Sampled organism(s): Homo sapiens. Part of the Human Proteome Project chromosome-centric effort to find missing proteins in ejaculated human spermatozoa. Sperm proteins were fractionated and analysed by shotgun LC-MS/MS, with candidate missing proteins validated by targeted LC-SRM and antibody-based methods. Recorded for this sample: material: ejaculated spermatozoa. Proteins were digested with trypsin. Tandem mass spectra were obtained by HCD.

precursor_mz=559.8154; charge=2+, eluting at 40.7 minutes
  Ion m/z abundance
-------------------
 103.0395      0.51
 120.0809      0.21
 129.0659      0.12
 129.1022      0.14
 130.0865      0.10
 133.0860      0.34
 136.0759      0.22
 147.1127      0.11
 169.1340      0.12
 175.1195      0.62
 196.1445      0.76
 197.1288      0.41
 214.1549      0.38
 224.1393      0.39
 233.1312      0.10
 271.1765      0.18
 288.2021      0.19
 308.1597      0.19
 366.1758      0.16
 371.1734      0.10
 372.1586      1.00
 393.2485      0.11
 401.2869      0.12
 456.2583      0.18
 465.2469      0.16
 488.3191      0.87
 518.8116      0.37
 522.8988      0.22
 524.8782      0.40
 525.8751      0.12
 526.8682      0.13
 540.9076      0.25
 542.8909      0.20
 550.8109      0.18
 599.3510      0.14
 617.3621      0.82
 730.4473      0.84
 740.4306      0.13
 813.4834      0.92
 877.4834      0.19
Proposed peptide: QLM[Oxidation]LESIIR
Chance of being right: 0.99
Not ruled out: n/a
Modified residues: oxidation on M3
Precursor error: -0.3 ppm
Explained intensity: 55%
Protein match: Maestro heat-like repeat-containing protein family member 2B (MROH2B, Q7Z745)
Protein positions: 1343-1351
Precursor neutral mass: 1117.616 Da
Residues whose order the peaks leave open: Q1-L2
What each peak is: 175.1195 y1, 288.2021 y2, 401.2869 y3, 488.3191 y4, 617.3621 y5, 730.4473 y6, 877.4834 y7, 271.1765 y2-NH3, 599.3510 y5-H2O, 813.4834 y7-CH4SO, 224.1393 b2-H2O, 371.1734 b3-H2O, 372.1586 b3-NH3, 214.1549 a2, 550.8109 parent-H2O 2+